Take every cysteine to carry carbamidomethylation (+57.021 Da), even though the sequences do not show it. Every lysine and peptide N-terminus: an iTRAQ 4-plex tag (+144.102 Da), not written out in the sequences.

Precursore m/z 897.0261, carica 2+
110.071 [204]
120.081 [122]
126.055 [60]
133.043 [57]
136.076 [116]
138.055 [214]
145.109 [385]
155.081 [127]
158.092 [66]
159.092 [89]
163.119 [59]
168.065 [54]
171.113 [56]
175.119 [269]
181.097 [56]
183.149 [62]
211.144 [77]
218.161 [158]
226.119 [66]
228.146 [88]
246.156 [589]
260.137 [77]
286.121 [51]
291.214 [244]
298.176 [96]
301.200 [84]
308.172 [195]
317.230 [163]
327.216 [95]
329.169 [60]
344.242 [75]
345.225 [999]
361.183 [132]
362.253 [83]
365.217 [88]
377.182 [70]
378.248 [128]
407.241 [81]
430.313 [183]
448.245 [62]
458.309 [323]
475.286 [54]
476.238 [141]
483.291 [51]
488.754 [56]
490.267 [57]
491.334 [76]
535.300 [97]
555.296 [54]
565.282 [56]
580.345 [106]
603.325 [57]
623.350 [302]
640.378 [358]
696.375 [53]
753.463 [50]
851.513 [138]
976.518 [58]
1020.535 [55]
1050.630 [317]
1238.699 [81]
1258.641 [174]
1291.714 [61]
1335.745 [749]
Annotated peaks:
175.119,y1 +R
640.378,y6
753.463,y7 +I
1050.630,y10 +PTV
1238.699,y12 +GM
1335.745,y13 +P
246.156,b1 +T
345.225,b2 +V
458.309,b3 +I
158.092,y1-NH3
623.350,y6-NH3
327.216,b2-H2O
218.161,a1
317.230,a2
430.313,a3
155.081,int. PG
171.113,int. GL
183.149,int. IP-CO
211.144,int. IP
286.121,int. PGM
298.176,int. PTV
365.217,int. IPPG
145.109,tag ion
Candidates, best first:
#1 TVIPGMPTVIPPGLTR	high, 99%
PTMs: only the fixed ones
Monoisotopic mass: 1792.0403 Da
Error: -1.5 ppm
Explained intensity: 60%
Bonds covered: 8 of 15
Order taken from the database: G5-M6, P7-V9, P11-T15

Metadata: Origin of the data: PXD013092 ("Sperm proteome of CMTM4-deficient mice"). The sample comes from Mus musculus. Sample conditions: material: sperm; itraq mix: Cmtm4 knockout and wild type. Cleaved with trypsin. Data were collected on Q Exactive.